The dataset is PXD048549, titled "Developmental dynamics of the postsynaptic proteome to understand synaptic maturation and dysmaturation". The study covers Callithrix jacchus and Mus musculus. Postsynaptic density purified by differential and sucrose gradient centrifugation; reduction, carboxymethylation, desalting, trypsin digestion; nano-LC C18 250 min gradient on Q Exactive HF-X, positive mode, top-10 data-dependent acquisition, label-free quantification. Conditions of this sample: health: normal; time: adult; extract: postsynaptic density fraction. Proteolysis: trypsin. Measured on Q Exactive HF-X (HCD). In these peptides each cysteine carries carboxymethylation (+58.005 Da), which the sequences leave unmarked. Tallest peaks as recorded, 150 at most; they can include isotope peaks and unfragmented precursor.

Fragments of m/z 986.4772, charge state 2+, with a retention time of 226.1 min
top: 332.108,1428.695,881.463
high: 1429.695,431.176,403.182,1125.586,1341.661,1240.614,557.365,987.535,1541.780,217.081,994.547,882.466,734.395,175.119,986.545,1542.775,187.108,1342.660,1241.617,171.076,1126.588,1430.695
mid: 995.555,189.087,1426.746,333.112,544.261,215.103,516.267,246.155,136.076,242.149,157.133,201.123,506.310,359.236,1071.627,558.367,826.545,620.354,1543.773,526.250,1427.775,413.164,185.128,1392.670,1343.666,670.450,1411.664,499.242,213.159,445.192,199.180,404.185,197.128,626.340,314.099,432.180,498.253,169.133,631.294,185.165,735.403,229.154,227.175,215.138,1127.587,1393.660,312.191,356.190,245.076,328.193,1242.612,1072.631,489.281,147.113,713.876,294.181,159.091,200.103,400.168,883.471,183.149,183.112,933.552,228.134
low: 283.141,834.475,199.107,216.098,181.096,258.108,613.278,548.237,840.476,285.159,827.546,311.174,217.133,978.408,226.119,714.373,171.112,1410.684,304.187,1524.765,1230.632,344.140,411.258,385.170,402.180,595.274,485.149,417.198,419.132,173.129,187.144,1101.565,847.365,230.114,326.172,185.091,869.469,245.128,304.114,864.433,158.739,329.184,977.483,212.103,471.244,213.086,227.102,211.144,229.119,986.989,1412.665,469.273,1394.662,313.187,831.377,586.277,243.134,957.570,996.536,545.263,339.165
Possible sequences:
1) SEDVLSTDMIFNNFLAR	confident
Calculated monoisotopic mass: 1970.9408 Da; Explained intensity: 68%; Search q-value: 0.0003; Precursor neutral mass: 1970.940 Da; Order not shown by the fragments: S1-E2
Explained peaks:
157.133  internal LA-CO
173.129  internal LS-CO
175.119  y1
183.112  internal LS-H2O
185.128  internal LA
185.165  internal VL-CO
187.108  internal DV-CO
189.087  a2
201.123  internal LS
213.159  internal VL
215.103  internal DV
217.081  b2
245.076  internal ED
246.155  y2
304.114  a3
314.099  b3-H2O
332.108  b3
333.112  b3 13C
359.236  y3
403.182  a4
404.185  a4 13C
413.164  b4-H2O
417.198  internal LSTD
431.176  b4
432.180  b4 13C
489.281  y4-NH3
506.310  y4
516.267  a5
526.250  b5-H2O
544.261  b5
545.263  b5 13C
613.278  b6-H2O
620.354  y5
631.294  b6
734.395  y6
735.403  y6 13C
847.365  b8
864.433  y7-NH3
881.463  y7
882.466  y7 13C
883.471  y7 13C2
978.408  b9
994.547  y8
995.555  y8 13C
1125.586  y9
1126.588  y9 13C
1127.587  y9 13C2
1240.614  y10
1241.617  y10 13C
1242.612  y10 13C2
1341.661  y11
1342.660  y11 13C
1343.666  y11 13C2
1410.684  y12-H2O
1411.664  y12-NH3
1412.665  y12-NH3 13C
1428.695  y12
1429.695  y12 13C
1430.695  y12 13C2
1524.765  y13-NH3
1541.780  y13
1542.775  y13 13C
1543.773  y13 13C2